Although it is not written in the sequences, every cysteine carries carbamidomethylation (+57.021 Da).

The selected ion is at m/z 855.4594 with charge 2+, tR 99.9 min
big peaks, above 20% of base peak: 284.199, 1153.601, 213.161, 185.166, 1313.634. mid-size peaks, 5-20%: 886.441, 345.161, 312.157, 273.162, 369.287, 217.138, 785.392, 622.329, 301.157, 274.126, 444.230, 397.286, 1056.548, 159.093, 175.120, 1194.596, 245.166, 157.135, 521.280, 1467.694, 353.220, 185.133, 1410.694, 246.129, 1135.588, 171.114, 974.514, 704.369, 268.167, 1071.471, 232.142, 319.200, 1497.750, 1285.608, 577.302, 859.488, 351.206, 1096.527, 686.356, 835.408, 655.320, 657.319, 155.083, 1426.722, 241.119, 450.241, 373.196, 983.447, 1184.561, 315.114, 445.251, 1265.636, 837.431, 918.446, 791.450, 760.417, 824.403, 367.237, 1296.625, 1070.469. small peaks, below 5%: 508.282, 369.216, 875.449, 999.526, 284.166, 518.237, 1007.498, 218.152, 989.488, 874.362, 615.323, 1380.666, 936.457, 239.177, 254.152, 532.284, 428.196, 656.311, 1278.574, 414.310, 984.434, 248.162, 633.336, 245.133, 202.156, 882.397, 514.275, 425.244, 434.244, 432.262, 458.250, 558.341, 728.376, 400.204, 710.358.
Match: IVALCPGLTYTAMTAK
P(correct): 99%
Mass error: +8.8 ppm
Share of listed intensity explained: 59%
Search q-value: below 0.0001
Source protein: Alcohol dehydrogenase (101745452, A0A8R2AM10)
Protein's organism: Bombyx mori
Order taken from the database: I1-V2, A15-K16
Fragment matches:
m/z 155.083: PG internal
m/z 171.114: VA internal
m/z 185.166: a2
m/z 213.161: b2
m/z 218.152: y2
m/z 246.129: LC-28 internal
m/z 268.167: PGL internal
m/z 274.126: LC internal
m/z 284.199: b3
m/z 315.114: CPG internal
m/z 319.200: y3
m/z 345.161: ALC internal
m/z 369.216: PGLT internal
m/z 369.287: a4
m/z 397.286: b4
m/z 428.196: LCPG internal
m/z 444.230: VALC internal
m/z 450.241: y4
m/z 521.280: y5
m/z 532.284: PGLTY internal
m/z 577.302: y11^2+
m/z 622.329: y6
m/z 657.319: y12^2+
m/z 785.392: y7
m/z 886.441: y8
m/z 999.526: y9
m/z 1056.548: y10
m/z 1135.588: y11-18
m/z 1153.601: y11
m/z 1313.634: y12
m/z 1426.722: y13
m/z 1497.750: y14

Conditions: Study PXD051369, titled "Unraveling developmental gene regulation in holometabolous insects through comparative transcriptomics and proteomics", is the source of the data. In terms of species, the sample is from Bombyx mori. Protease used: trypsin. Instrument: Orbitrap Exploris 480 (fragmentation by HCD).